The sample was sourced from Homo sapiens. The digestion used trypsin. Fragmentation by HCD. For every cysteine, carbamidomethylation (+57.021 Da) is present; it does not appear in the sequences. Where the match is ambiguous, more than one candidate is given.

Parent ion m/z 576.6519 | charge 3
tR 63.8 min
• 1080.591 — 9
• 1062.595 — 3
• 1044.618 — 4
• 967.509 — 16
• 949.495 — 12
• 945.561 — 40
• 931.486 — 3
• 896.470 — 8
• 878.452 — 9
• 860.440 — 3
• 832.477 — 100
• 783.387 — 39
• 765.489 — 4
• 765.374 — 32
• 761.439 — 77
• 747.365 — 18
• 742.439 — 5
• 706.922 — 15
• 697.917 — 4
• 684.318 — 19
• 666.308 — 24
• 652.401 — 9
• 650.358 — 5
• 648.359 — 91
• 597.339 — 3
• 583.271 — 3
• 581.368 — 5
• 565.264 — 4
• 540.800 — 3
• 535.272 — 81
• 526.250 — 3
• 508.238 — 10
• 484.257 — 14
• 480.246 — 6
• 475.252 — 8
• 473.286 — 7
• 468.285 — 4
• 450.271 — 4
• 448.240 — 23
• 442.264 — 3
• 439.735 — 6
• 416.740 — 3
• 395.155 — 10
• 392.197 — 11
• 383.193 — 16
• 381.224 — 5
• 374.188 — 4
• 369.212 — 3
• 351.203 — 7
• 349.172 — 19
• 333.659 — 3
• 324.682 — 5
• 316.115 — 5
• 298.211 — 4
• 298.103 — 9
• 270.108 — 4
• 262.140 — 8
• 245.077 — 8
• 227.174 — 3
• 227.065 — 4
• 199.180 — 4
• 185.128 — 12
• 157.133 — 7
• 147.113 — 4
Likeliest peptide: EDAPLGTVIALISVSDK - confident
Modified residues: none; Precursor mass error: -0.8 ppm; Source protein: Protocadherin alpha-4 (PCDHA4, Q9UN74); Protein positions: 361-377; Precursor neutral mass: 1726.934 Da; Order not shown by the fragments: E1-D2, P4-L5
Identified fragments: 147.113 (y1); 157.133 (internal IA-CO); 185.128 (internal IA); 199.180 (internal LI-CO); 227.065 (b2-H2O); 227.174 (internal LI); 245.077 (b2); 262.140 (y2); 298.103 (b3-H2O); 298.211 (internal IAL); 316.115 (b3); 324.682 (y6^2); 349.172 (y3); 369.212 (internal PLGT); 381.224 (y7^2); 395.155 (b4-H2O); 416.740 (y8^2); 448.240 (y4); 468.285 (internal PLGTV); 473.286 (y9^2); 508.238 (b5-H2O); 526.250 (b5); 535.272 (y5); 565.264 (b6-H2O); 581.368 (internal PLGTVI); 583.271 (b6); 648.359 (y6); 666.308 (b7-H2O); 684.318 (b7); 697.917 (y14-H2O^2); 706.922 (y14^2); 742.439 (y15^2); 761.439 (y7); 765.374 (b8-H2O); 783.387 (b8); 832.477 (y8); 896.470 (b9); 945.561 (y9); 949.495 (b10-H2O); 967.509 (b10); 1080.591 (b11)